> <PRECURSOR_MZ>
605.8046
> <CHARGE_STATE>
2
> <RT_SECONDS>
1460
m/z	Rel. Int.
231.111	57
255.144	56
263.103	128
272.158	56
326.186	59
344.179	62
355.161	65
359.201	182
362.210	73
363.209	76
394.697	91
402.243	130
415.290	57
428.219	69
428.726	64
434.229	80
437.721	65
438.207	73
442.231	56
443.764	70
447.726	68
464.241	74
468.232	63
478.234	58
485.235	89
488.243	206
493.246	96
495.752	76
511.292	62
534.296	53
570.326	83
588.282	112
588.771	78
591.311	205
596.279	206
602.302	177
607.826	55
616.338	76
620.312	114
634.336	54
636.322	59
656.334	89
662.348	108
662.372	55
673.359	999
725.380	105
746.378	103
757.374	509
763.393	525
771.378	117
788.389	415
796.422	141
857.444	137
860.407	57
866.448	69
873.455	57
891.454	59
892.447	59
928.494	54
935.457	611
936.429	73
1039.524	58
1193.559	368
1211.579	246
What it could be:
* GVYQTAVESTR [0.98]
Chemical formula: C51H83N15O19
Calculated monoisotopic mass: 1209.5990 Da
Matched intensity: 23%
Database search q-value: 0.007
Observed mass: 1209.595 Da
Order not shown by the fragments: G1-Y3, V7-S9, T10-R11
Fragment assignments:
437.72,y8-17^2
591.31,y5
602.30,b6-18
620.31,b6
662.35,y6
746.38,y7-17
763.39,y7
873.46,y8-18
891.45,y8
935.46,b9

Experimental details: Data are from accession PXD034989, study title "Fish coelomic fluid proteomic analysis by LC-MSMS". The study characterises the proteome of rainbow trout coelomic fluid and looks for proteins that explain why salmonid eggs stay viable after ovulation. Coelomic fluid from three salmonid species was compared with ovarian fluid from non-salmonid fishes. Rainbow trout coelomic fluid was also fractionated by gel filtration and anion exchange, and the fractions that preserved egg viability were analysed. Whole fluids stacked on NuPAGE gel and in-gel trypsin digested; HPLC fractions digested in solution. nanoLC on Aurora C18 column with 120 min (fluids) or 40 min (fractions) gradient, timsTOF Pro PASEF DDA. Digestion: trypsin. MS instrument: timsTOF Pro.